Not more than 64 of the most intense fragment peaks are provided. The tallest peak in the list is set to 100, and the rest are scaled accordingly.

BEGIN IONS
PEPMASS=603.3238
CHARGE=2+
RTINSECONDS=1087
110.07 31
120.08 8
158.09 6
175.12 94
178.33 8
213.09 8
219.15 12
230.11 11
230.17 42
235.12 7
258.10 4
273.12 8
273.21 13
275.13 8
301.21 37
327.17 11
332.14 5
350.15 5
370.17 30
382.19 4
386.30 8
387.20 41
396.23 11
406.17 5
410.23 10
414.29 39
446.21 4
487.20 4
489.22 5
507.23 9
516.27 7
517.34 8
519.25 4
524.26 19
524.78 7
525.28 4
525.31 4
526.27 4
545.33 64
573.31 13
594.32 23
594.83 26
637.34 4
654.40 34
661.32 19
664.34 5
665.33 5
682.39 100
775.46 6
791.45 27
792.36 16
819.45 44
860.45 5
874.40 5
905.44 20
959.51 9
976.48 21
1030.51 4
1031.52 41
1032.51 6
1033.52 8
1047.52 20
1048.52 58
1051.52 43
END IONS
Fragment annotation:
b4: 682.39
y1: 175.12
b3: 545.33
b5: 819.45
intact tag: 230.17
b7: 1031.52
y3: 387.20
b2: 414.29
b1: 301.21
a4: 654.40
imm(H): 110.07
y3-NH3: 370.17
a5: 791.45
precursor-H2O^2 iso1: 594.83
precursor-H2O^2: 594.32
y7: 905.44
y4: 524.26
y5: 661.32
y6: 792.36
a1: 273.21
b5^2: 410.23
y4-NH3: 507.23
y2-NH3: 273.12
int PD: 213.09
int HH: 275.13
a2: 386.30
a3: 517.34
int HP: 235.12
b7^2: 516.27
y1-NH3: 158.09
int MHH: 406.17
int HPD: 350.15
int LMHH: 519.25
int LMH: 382.19
int HHPD: 487.20
Sequence: (+229.16)-ALMHHPDR
Match confidence: high, 99%
PTMs: a TMT 6/10/11-plex tag on the N-terminus | Formula: C49[13C]4H85N16[15N]O13S | Calculated mass: 1204.6338 Da | Organism: Homo sapiens | Order not fixed by the main ion series: P6-D7

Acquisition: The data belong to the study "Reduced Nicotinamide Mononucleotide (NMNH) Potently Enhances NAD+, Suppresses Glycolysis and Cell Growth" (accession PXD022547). Source species: Homo sapiens. Recorded for this sample: material: cultured cells. Digestion protease: trypsin. Precursors were fragmented using HCD; instrument: Orbitrap Fusion Lumos.